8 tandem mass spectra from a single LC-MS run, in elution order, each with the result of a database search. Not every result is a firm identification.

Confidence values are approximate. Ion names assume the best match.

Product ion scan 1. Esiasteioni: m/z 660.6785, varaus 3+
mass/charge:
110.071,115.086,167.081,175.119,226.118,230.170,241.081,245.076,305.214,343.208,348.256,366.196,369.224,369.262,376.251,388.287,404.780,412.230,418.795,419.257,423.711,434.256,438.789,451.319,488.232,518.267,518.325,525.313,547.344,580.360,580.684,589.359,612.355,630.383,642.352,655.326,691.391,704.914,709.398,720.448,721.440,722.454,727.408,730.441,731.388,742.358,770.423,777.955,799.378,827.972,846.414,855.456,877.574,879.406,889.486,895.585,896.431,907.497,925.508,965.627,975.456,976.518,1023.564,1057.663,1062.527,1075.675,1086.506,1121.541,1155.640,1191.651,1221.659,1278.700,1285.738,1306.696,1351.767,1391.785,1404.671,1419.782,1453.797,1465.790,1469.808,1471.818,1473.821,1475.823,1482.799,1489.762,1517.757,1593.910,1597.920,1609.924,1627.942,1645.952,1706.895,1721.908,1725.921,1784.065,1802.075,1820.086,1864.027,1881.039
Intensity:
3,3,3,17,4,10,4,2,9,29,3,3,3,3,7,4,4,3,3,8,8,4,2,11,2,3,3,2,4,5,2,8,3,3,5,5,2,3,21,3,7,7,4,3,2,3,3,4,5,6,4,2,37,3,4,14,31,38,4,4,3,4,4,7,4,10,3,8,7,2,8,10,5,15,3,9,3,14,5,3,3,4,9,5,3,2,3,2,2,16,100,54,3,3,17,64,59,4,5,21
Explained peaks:
175.119,y1+
343.208,y3+
376.251,b1+
404.780,b2++
412.230,y4-H3PO4+
525.313,y5-H3PO4+
612.355,y6-H3PO4+
709.398,y7-H3PO4+
907.497,y9-H3PO4+
877.574,b3-H3PO4+
1075.675,b5-H3PO4+
1155.640,b5-H2O+
630.383,b7-H3PO4++
1453.797,b8-NH3+
727.408,b8-NH3++
770.423,b9-H3PO4++
348.256,a1+
305.214,cleaved tag
Top candidate: (tmtpro)-AK(tmtpro)S(ph)PTPSLS(ph)PAR
Match probability: 75%
Other candidates: (tmtpro)-AK(tmtpro)SPT(ph)PSLS(ph)PAR, 20%
Positional isomers that this scan does not fully resolve.
Source protein: Serine/arginine repetitive matrix protein 1 (Srrm1, Q52KI8) | Location: 830-841 | Neutral mass: 1979.014 Da

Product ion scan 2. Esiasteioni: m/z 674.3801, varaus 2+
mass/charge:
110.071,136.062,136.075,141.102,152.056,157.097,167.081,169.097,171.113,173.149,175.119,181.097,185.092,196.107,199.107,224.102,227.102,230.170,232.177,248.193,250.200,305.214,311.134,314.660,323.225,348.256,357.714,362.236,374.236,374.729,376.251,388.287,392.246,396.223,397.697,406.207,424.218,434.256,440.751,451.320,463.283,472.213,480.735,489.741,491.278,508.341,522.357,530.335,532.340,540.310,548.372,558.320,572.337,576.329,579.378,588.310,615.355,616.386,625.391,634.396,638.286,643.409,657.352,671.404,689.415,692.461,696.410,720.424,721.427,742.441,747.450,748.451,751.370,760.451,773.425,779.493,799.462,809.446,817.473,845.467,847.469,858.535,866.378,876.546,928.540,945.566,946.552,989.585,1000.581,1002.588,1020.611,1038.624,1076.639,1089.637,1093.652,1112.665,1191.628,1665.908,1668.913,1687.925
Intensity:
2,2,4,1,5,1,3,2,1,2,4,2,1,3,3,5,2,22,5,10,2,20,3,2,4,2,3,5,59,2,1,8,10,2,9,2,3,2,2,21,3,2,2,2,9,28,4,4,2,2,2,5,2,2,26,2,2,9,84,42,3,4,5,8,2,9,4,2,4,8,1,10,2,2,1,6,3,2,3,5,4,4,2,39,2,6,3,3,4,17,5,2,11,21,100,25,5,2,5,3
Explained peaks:
451.320,y1+
508.341,y2+
579.378,y3+
692.461,y4+
779.493,y5+
876.546,y6+
472.213,b1+
858.535,y6-H2O+
558.320,b3-H3PO4+
638.286,b3-H2O+
671.404,b4-H3PO4+
751.370,b4-H2O+
742.441,b5-H3PO4+
799.462,b6-H3PO4+
625.391,precursor-H3PO4++
305.214,cleaved tag
Top candidate: (tmtpro)-S(ph)PSLAGK(tmtpro)
Match probability: 99%
PTMs: a TMTpro tag on the N-terminus, phosphorylation on S1 and a TMTpro tag on K7 | Elemental formula: C44[13C]14H101N10[15N]4O19P | Precursor error: +0.0 ppm | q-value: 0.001 | Source protein: Microtubule cross-linking factor 1 (Mtcl1, Q3UHU5) | Location: 74-80 | Neutral mass: 1346.746 Da

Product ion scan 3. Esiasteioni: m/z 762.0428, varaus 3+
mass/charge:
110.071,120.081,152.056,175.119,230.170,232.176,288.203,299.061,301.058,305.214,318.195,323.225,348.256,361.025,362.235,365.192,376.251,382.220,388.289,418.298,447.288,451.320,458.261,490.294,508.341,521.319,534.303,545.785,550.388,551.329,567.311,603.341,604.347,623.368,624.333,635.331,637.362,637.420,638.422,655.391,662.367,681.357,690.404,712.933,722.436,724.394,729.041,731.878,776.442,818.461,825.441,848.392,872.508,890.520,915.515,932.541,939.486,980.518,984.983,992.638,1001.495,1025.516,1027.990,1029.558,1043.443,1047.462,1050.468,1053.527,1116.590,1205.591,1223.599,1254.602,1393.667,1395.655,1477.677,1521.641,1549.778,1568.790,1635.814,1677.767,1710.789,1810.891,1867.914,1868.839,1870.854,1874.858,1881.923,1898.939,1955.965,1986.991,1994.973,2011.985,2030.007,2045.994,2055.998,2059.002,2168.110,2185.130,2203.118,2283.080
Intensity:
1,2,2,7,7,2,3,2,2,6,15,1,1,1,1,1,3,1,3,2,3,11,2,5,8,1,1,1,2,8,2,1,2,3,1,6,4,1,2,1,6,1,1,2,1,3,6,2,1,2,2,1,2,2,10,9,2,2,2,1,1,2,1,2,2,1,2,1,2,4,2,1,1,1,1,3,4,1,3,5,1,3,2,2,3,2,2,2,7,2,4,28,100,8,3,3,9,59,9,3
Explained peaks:
175.119,y1+
288.203,y2+
376.251,b1+
490.294,b2+
637.362,b3+
724.394,b4+
825.441,b5+
939.486,b6+
1053.527,b7+
1254.602,b9+
1635.814,b13+
551.329,y5-H3PO4+
932.541,y9-H3PO4+
567.311,y11-H3PO4++
624.333,y12-H3PO4++
681.357,y13-H3PO4++
731.878,y14-H3PO4++
1549.778,y15-H3PO4+
1810.891,y17-H3PO4+
1898.939,b16-H3PO4+
348.256,a1+
120.081,immonium F
305.214,cleaved tag
Top candidate: (tmtpro)-ANFSTNNSNPGARPPS(ph)LR
Match probability: 90%
PTMs: a TMTpro tag on the N-terminus and phosphorylation on S16 | Elemental formula: C87[13C]7H152N29[15N]2O33P | Precursor error: -0.7 ppm | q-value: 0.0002 | Source protein: Activated CDC42 kinase 1 (Tnk2, O54967) | Location: 936-953 | Neutral mass: 2283.107 Da

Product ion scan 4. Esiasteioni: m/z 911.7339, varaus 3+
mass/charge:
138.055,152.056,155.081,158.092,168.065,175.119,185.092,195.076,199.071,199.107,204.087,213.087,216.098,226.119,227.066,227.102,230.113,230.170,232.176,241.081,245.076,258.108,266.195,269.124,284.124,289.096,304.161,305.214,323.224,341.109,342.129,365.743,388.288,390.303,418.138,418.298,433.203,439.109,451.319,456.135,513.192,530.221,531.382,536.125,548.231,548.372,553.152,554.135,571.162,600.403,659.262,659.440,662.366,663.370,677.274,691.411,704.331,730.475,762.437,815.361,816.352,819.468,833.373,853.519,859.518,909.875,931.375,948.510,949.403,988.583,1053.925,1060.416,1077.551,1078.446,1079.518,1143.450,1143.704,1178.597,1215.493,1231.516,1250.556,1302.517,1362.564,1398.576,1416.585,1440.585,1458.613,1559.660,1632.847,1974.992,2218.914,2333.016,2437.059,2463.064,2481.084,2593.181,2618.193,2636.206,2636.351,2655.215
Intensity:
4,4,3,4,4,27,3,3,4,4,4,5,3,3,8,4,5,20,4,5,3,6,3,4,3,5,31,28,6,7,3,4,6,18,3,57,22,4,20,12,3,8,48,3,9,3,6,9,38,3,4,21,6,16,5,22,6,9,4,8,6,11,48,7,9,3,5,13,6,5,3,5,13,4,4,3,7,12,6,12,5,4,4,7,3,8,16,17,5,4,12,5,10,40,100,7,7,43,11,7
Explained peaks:
175.119,y1+
304.161,y2+
433.203,y3+
548.231,y4+
704.331,y5+
833.373,y6+
418.298,b1+
531.382,b2+
691.411,b3+
819.468,b4+
948.510,b5+
1077.551,b6+
1178.597,b7+
158.092,y1-NH3+
530.221,y4-H2O+
815.361,y6-H2O+
816.352,y6-NH3+
931.375,y7-NH3+
1060.416,y8-NH3+
1231.516,y10-H3PO4+
390.303,a1+
418.138,int C(cam)QE
305.214,cleaved tag
Top candidate: (tmtpro)-LLC(cam)QEETPEAT(ph)EDERDEER
Match probability: 65%
Other candidates: (tmtpro)-LLC(cam)QEET(ph)PEATEDERDEER, 30%
Positional isomers that this scan does not fully resolve.
Source protein: RNA N(6)-adenosine-methyltransferase METTL16 (Mettl16, Q9CQG2) | Location: 453-471 | Neutral mass: 2732.180 Da

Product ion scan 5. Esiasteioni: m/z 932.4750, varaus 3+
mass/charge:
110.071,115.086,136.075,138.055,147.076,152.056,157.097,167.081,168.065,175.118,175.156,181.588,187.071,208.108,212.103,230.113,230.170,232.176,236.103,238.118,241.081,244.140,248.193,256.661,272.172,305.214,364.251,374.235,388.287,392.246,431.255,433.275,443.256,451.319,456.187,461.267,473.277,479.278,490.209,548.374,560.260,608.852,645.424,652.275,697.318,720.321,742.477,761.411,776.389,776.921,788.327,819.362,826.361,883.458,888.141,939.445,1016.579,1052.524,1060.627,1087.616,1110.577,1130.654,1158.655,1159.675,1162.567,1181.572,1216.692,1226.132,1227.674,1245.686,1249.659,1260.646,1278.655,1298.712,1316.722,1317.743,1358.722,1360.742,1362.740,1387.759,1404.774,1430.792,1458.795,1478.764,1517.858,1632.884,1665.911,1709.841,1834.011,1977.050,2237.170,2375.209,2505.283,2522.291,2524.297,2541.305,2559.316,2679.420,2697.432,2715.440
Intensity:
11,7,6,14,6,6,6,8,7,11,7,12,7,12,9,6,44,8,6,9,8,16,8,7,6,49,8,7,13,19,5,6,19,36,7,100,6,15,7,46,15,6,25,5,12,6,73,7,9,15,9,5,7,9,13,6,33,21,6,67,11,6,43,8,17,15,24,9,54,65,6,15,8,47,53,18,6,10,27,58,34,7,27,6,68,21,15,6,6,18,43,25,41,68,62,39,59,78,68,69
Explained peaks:
451.319,y1+
548.374,y2+
645.424,y3+
742.477,y4+
1159.675,y8+
1216.692,y9+
608.852,y9++
1317.743,y10+
1404.774,y11+
1517.858,y12+
1632.884,y13+
1977.050,y17+
2237.170,y19+
392.246,b1+
819.362,b4+
1387.759,y11-NH3+
1110.577,y19-NH3++
461.267,b2-H3PO4+
364.251,a1+
136.075,immonium Y
305.214,cleaved tag
Top candidate: (tmtpro)-SS(ph)PYGSSLDLSTGSSSRPPPK(tmtpro)
Match probability: 40%
Other candidates: (tmtpro)-SSPY(ph)GSSLDLSTGSSSRPPPK(tmtpro), 25%; (tmtpro)-SSPYGSS(ph)LDLSTGSSSRPPPK(tmtpro), 15%; (tmtpro)-SSPYGS(ph)SLDLSTGSSSRPPPK(tmtpro), 15%
Positional isomers that this scan does not fully resolve.
Source protein: Fibrosin (Fbrs, A0A1N9PTV1) | Location: 335-355 | Neutral mass: 2794.403 Da

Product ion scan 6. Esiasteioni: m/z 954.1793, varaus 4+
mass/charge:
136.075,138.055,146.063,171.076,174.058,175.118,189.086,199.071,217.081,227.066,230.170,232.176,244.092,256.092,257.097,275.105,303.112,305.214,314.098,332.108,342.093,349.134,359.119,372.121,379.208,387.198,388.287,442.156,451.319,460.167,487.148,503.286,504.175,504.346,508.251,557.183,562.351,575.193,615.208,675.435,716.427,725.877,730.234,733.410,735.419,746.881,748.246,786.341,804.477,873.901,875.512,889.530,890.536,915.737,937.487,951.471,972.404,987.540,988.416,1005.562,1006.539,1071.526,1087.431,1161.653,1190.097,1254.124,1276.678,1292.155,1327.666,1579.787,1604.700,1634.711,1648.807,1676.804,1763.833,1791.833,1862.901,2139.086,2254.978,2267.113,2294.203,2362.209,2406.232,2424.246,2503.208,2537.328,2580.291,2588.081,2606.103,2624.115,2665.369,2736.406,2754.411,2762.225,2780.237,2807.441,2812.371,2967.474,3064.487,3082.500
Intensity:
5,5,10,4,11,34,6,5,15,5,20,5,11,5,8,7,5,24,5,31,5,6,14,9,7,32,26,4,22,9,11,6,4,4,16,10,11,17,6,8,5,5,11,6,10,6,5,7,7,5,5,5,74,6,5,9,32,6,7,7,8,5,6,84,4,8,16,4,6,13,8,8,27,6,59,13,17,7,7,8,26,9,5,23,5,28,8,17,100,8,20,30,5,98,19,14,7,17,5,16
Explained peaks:
175.118,y1+
387.198,y3+
890.536,y5+
1005.562,y6+
503.286,y6++
1161.653,y8+
1276.678,y9+
746.881,y11++
1579.787,y12+
873.901,y13++
174.058,b1+
275.105,b2+
748.246,b6+
1648.807,y13-H3PO4+
1763.833,y14-H3PO4+
1862.901,y15-H3PO4+
2424.246,y17-H3PO4+
2537.328,y18-H3PO4+
257.097,b2-H2O+
372.121,b3-H2O+
487.148,b4-H2O+
615.208,b5-H2O+
730.234,b6-H2O+
146.063,a1+
303.112,int C(cam)AA
314.098,int TDD-H2O
332.108,int TDD
359.119,int DDQ
460.167,int TDDQ
675.435,int LEK(tmtpro)
716.427,int DAK(tmtpro)P
804.477,int ELEK(tmtpro)
305.214,cleaved tag
Top candidate: (ac)-MTDDQDC(cam)AAELEK(tmtpro)VDS(ph)SSEDGVDAK(tmtpro)PDR
Match probability: 85%
Other candidates: (ac)-MTDDQDC(cam)AAELEK(tmtpro)VDSS(ph)SEDGVDAK(tmtpro)PDR, 10%
Positional isomers that this scan does not fully resolve.
PTMs: acetylation on the N-terminus, carbamidomethylation on C7, a TMTpro tag on K13, phosphorylation on S16 and a TMTpro tag on K25 | Elemental formula: C139[13C]14H248N37[15N]4O65PS2 | Precursor error: -0.3 ppm | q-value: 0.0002 | Source protein: Caspase-7 (Casp7, P97864) | Location: 1-28 | Neutral mass: 3812.688 Da

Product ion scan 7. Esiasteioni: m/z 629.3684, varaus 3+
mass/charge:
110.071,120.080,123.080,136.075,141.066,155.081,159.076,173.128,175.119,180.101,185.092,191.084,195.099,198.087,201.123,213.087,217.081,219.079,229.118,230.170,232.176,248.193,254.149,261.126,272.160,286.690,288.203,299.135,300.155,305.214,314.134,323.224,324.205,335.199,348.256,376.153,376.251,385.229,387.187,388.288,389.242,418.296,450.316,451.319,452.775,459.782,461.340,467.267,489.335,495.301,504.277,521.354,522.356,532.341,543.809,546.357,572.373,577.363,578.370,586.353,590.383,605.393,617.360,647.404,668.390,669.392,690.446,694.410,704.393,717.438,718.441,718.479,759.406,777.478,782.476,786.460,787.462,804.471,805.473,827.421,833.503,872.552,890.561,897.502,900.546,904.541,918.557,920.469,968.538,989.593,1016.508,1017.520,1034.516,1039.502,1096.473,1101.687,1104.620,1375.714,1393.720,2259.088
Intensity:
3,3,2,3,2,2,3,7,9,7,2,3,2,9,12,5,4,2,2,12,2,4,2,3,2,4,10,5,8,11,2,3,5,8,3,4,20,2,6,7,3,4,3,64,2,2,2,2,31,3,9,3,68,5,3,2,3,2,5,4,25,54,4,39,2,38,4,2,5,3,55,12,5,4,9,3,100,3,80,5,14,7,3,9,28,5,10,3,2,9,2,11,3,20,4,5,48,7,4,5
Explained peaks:
451.319,y1+
522.356,y2+
669.392,y3+
335.199,y3++
782.476,y4+
897.502,y5+
968.538,y6+
376.251,b1+
489.335,b2+
590.383,b3+
647.404,b4+
718.441,b5+
805.473,b6+
918.557,b7+
989.593,b8+
1104.620,b9+
605.393,y3-CH4SO+
718.479,y4-CH4SO+
833.503,y5-CH4SO+
904.541,y6-CH4SO+
572.373,b3-H2O+
787.462,b6-H2O+
900.546,b7-H2O+
348.256,a1+
461.340,a2+
690.446,a5+
777.478,a6+
890.561,a7+
141.066,int TG-H2O
159.076,int TG
173.128,int SL-CO
191.084,int M(ox)A-CO
201.123,int SL
219.079,int M(ox)A
229.118,int DI
254.149,int ITG-H2O
261.126,int IM(ox)
272.160,int ITG
300.155,int LAD
376.153,int DIM(ox)
387.187,int SLAD
305.214,cleaved tag
Top candidate: (tmtpro)-AITGASLADIM(ox)AK(tmtpro)
Match probability: 99%
PTMs: a TMTpro tag on the N-terminus, oxidation on M11 and a TMTpro tag on K13 | Elemental formula: C70[13C]14H146N16[15N]4O25S | Precursor error: -0.3 ppm | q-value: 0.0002 | Source protein: Large ribosomal subunit protein eL24 (Rpl24, Q8BP67) | Location: 81-93 | Neutral mass: 1885.083 Da

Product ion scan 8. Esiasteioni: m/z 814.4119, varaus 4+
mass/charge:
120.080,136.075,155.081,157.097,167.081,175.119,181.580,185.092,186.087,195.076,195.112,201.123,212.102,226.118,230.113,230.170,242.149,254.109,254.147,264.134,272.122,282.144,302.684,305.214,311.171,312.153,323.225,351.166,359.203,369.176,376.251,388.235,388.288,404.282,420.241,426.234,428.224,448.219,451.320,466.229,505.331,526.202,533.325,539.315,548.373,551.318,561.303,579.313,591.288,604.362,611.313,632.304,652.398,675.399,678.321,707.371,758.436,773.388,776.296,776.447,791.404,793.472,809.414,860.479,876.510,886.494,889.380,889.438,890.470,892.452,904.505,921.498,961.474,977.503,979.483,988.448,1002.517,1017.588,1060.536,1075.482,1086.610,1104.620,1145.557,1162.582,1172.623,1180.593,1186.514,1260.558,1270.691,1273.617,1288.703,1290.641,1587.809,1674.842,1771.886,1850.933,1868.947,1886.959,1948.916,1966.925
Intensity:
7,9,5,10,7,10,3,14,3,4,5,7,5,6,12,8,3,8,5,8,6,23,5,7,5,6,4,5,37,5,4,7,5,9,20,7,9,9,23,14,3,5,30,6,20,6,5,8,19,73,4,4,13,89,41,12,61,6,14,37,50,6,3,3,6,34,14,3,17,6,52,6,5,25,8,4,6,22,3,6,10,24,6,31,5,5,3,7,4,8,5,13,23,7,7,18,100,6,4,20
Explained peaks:
175.119,y1+
359.203,y3+
526.202,y4+
776.296,y6+
889.380,y7+
988.448,y8+
1075.482,y9+
1260.558,y11+
1966.925,y18+
420.241,b1+
533.325,b2+
604.362,b3+
675.399,b4+
776.447,b5+
904.505,b6+
1017.588,b7+
1104.620,b8+
1288.703,b10+
428.224,y4-H3PO4+
591.288,y5-H3PO4+
678.321,y6-H3PO4+
791.404,y7-H3PO4+
890.470,y8-H3PO4+
977.503,y9-H3PO4+
1186.514,y10-NH3+
1162.582,y11-H3PO4+
1587.809,y15-H3PO4+
1674.842,y16-H3PO4+
1771.886,y17-H3PO4+
1868.947,y18-H3PO4+
1948.916,y18-H2O+
758.436,b5-H2O+
886.494,b6-H2O+
1086.610,b8-H2O+
1270.691,b10-H2O+
505.331,a2+
876.510,a6+
157.097,int SP-CO
167.081,int SP-H2O
185.092,int SP
186.087,int QG
195.112,int PP
201.123,int IS
212.102,int TQ-H2O
230.113,int TQ
242.149,int QI
264.134,int PSP-H2O
272.122,int SPS
282.144,int PSP
369.176,int SPSP
426.234,int QISP
466.229,int PSPPS
579.313,int PPSPSI
611.313,int PSIQGQ
136.075,immonium Y
305.214,cleaved tag
Top candidate: (tmtpro)-DLAATQISPSPPSPSIQGQSVLSYS(ph)PSR
Match probability: 99%
PTMs: a TMTpro tag on the N-terminus and phosphorylation on S25 | Elemental formula: C132[13C]7H226N35[15N]2O50P | Precursor error: -0.2 ppm | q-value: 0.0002 | Source protein: Transmembrane protein 209 (Tmem209, Q8BRG8) | Location: 119-146 | Neutral mass: 3253.618 Da

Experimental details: The specimen is from Mus musculus. Sample details: material: chondrocytes; extract: phosphopeptide enriched (Fe-NTA); fraction: 11. The digesting enzyme was trypsin. The peptides were measured on Orbitrap Fusion Lumos.